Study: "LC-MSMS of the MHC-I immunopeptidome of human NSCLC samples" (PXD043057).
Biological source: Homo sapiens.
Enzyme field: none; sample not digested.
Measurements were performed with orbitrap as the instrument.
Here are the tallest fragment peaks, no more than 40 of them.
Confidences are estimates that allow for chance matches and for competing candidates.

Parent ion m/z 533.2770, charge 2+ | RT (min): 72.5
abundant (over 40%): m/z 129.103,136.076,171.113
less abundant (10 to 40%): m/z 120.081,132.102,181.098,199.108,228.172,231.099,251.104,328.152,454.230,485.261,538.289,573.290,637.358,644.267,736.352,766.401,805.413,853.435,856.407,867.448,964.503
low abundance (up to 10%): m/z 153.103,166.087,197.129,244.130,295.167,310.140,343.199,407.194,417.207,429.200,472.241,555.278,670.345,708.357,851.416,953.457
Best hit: TPTEVKDYL
Match confidence: confident
PTMs: none; Monoisotopic mass: 1064.5390 Da; Precursor error: +0.4 ppm; Intensity explained: 60%; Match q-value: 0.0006; Protein's organism: Homo sapiens; Observed mass: 1064.539 Da; Order not fixed by the main ion series: K6-D7
Ion assignments:
| m/z | ion |
|---|---|
| 132.102 | y1 |
| 136.076 | imm. Y |
| 171.113 | a2 |
| 181.098 | b2-H2O |
| 199.108 | b2 |
| 228.172 | int(VK) |
| 231.099 | int(TE) |
| 244.130 | int(KD) |
| 295.167 | y2 |
| 310.140 | int(PTE-H2O) |
| 328.152 | int(PTE) |
| 343.199 | int(VKD) |
| 407.194 | int(KDY) |
| 429.200 | b4 |
| 472.241 | int(EVKD) |
| 538.289 | y4 |
| 637.358 | y5 |
| 670.345 | int(PTEVKD) |
| 766.401 | y6 |
| 867.448 | y7 |
| 964.503 | y8 |